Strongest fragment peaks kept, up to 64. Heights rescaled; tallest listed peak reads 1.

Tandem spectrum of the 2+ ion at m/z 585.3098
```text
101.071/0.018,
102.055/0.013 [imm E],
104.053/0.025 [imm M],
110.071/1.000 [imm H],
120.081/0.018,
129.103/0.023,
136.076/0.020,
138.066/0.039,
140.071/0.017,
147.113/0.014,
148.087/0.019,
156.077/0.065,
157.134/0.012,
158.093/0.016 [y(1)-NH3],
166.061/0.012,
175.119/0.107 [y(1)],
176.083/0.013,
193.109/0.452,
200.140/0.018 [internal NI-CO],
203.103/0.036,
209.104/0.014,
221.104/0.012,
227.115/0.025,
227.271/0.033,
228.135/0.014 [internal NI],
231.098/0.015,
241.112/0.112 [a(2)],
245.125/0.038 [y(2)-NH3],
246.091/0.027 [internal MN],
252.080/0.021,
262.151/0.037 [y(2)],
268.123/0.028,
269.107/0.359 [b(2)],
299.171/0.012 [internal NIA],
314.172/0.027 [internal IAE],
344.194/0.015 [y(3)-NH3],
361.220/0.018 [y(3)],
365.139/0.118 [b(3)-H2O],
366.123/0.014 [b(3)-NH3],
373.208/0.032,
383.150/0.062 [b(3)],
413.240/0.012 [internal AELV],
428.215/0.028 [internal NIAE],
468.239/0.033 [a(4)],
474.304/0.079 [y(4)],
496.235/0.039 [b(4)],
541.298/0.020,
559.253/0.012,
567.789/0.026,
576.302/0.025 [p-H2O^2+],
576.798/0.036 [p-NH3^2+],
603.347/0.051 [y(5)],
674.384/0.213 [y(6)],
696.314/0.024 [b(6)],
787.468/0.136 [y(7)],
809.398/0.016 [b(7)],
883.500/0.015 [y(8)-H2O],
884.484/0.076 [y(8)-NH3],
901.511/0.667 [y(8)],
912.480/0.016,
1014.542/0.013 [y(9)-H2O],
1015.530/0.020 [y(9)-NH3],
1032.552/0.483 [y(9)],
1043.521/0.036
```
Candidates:
#1 HMNIAELVSR: firm, 99%
Modifications: none
Molecular formula: C49H84N16O15S
Mass error: +2.4 ppm
Matched intensity: 79%
Cleavage: one end was not made by the enzyme
Residues whose order the peaks leave open: none

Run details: Digest: trypsin. The fragmentation method was HCD.